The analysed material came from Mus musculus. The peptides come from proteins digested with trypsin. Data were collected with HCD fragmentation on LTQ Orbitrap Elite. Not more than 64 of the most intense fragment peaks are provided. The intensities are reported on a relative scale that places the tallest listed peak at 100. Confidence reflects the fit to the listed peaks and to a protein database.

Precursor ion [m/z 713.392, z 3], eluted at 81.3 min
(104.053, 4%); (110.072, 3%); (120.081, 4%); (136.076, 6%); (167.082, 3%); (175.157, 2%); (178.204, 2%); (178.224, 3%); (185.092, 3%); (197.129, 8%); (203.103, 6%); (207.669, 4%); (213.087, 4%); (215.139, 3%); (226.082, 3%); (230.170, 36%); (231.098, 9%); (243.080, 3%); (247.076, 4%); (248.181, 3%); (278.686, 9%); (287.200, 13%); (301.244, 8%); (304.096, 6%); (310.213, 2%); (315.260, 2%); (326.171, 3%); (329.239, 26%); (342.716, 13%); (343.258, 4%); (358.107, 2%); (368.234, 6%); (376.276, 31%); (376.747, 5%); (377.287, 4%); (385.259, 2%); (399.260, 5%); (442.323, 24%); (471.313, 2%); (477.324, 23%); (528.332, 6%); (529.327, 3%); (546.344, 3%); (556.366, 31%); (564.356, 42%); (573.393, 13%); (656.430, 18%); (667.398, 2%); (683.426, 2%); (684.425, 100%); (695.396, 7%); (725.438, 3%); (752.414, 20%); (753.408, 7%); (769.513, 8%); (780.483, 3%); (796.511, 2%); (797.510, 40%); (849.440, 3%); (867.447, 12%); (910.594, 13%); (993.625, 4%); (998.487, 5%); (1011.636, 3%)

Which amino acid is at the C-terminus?
K = lysine.

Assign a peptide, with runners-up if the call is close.
[+229.1629]-VINQILTEMDGMSTK[+229.1629] (near certain, 99%)

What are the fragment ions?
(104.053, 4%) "Imm-M"; (110.072, 3%) "?"; (120.081, 4%) "?"; (136.076, 6%) "?"; (167.082, 3%) "?"; (175.157, 2%) "?"; (178.204, 2%) "?"; (178.224, 3%) "?"; (185.092, 3%) "?"; (197.129, 8%) "int LT-H2O"; (203.103, 6%) "int TE-CO"; (207.669, 4%) "?"; (213.087, 4%) "int TE-H2O"; (215.139, 3%) "int LT"; (226.082, 3%) "?"; (230.170, 36%) "whole tag"; (231.098, 9%) "int TE"; (243.080, 3%) "?"; (247.076, 4%) "int MD"; (248.181, 3%) "?"; (278.686, 9%) "?"; (287.200, 13%) "?"; (301.244, 8%) "a_1+"; (304.096, 6%) "int MDG"; (310.213, 2%) "?"; (315.260, 2%) "?"; (326.171, 3%) "?"; (329.239, 26%) "b_1+"; (342.716, 13%) "?"; (343.258, 4%) "?"; (358.107, 2%) "?"; (368.234, 6%) "?"; (376.276, 31%) "y_1+"; (376.747, 5%) "?"; (377.287, 4%) "?"; (385.259, 2%) "?"; (399.260, 5%) "?"; (442.323, 24%) "b_2+"; (471.313, 2%) "?"; (477.324, 23%) "y_2+"; (528.332, 6%) "?"; (529.327, 3%) "?"; (546.344, 3%) "y_3-H2O+"; (556.366, 31%) "b_3+"; (564.356, 42%) "y_3+"; (573.393, 13%) "?"; (656.430, 18%) "a_4+"; (667.398, 2%) "b_4-NH3+"; (683.426, 2%) "?"; (684.425, 100%) "b_4+"; (695.396, 7%) "y_4+"; (725.438, 3%) "?"; (752.414, 20%) "y_5+"; (753.408, 7%) "?"; (769.513, 8%) "a_5+"; (780.483, 3%) "b_5-NH3+"; (796.511, 2%) "?"; (797.510, 40%) "b_5+"; (849.440, 3%) "y_6-H2O+"; (867.447, 12%) "y_6+"; (910.594, 13%) "b_6+"; (993.625, 4%) "b_7-H2O+"; (998.487, 5%) "y_7+"; (1011.636, 3%) "b_7+"